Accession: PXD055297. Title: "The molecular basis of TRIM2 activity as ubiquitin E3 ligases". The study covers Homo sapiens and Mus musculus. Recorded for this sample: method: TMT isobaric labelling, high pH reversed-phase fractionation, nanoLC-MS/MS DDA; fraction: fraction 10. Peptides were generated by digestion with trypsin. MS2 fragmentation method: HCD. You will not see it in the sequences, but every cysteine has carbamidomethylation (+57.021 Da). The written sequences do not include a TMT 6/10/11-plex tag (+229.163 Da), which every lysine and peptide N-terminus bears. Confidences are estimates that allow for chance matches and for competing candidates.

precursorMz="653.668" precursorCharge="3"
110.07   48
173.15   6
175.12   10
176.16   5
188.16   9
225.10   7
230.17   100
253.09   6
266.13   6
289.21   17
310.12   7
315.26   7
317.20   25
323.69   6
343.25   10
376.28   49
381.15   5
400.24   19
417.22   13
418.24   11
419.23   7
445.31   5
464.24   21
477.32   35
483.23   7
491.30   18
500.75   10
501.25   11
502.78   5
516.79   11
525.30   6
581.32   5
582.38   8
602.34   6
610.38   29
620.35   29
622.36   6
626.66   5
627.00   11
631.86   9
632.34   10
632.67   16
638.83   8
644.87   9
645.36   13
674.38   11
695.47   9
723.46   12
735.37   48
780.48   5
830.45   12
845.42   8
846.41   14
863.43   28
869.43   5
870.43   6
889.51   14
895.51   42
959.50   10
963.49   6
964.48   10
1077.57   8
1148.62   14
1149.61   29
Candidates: {"SM[Oxidation]PLIGDHQDEDK": "high, 99%"}
PTMs: oxidation on M2 | Formula: C77[13C]8H137N19[15N]2O29S | Share of listed intensity explained: 59% | Bond coverage: 9 of 12 | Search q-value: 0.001 | Measured neutral mass: 1957.982 Da | Residues whose order the peaks leave open: P3-L4, I5-D7
Peak identities:
110.07   48 = Imm-H
173.15   6 = unassigned
175.12   10 = unassigned
176.16   5 = unassigned
188.16   9 = unassigned
225.10   7 = unassigned
230.17   100 = tag ion
253.09   6 = unassigned
266.13   6 = unassigned
289.21   17 = a1
310.12   7 = GDH internal
315.26   7 = unassigned
317.20   25 = b1
323.69   6 = unassigned
343.25   10 = unassigned
376.28   49 = y1
381.15   5 = DHQ internal
400.24   19 = b2-CH4SO
417.22   13 = unassigned
418.24   11 = unassigned
419.23   7 = unassigned
445.31   5 = unassigned
464.24   21 = b2
477.32   35 = unassigned
483.23   7 = unassigned
491.30   18 = y2
500.75   10 = y6++
501.25   11 = y6++ 13C
502.78   5 = unassigned
516.79   11 = unassigned
525.30   6 = unassigned
581.32   5 = unassigned
582.38   8 = unassigned
602.34   6 = y3-H2O
610.38   29 = b4-CH4SO
620.35   29 = y3
622.36   6 = unassigned
626.66   5 = unassigned
627.00   11 = unassigned
631.86   9 = unassigned
632.34   10 = unassigned
632.67   16 = unassigned
638.83   8 = unassigned
644.87   9 = unassigned
645.36   13 = unassigned
674.38   11 = b4
695.47   9 = unassigned
723.46   12 = b5-CH4SO
735.37   48 = y4
780.48   5 = unassigned
830.45   12 = unassigned
845.42   8 = y5-H2O
846.41   14 = y5-NH3
863.43   28 = y5
869.43   5 = unassigned
870.43   6 = unassigned
889.51   14 = unassigned
895.51   42 = b7-CH4SO
959.50   10 = b7
963.49   6 = unassigned
964.48   10 = unassigned
1077.57   8 = unassigned
1148.62   14 = unassigned
1149.61   29 = unassigned